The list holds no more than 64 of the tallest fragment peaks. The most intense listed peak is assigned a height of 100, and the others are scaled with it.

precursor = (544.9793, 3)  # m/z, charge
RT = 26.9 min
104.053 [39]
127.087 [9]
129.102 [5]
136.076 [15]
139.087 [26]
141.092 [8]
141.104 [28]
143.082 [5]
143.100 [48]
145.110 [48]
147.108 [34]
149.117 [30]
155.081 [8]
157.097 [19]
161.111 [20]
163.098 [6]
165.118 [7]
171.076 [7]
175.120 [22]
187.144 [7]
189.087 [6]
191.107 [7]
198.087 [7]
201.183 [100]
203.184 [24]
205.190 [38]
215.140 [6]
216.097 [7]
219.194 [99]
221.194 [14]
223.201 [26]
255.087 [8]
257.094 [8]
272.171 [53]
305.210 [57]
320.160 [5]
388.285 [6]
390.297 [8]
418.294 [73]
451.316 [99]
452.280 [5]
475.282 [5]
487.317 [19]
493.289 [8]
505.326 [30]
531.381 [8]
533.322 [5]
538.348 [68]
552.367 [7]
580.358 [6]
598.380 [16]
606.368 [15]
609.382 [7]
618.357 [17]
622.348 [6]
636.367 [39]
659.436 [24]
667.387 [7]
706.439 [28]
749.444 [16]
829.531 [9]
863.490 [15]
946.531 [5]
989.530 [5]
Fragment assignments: y1 451.32, y2 538.35, b1 418.29, b2 505.33, b3 636.37, b4 749.44, b5 863.49, b2-H2O 487.32, b3-H2O 618.36, b6-H2O 946.53, a1 390.30, immonium M 104.05, intact tag 305.21
Putative peptide: [iTRAQ8plex]-LSMINTMSK[iTRAQ8plex]
Reliability: medium, 70%
Other candidates: [iTRAQ8plex]-LSMLNTMSK[iTRAQ8plex] (very low, 30%)
Observed mass: 1631.916 Da

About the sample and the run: Sample organism: Acanthochromis polyacanthus. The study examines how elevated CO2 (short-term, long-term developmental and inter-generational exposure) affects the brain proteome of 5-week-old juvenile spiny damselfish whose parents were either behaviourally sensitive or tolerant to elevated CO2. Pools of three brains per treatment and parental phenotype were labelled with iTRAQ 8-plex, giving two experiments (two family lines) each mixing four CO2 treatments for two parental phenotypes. Sample conditions: material: whole brain; time: juvenile, 5 weeks old; extract: protein, tryptic peptides, SCX fractionated; mixed channels: control and elevated CO2 (short-term, long-term, inter-generational) for sensitive and tolerant parental phenotypes. Digest: trypsin. Acquisition was done on Q Exactive HF.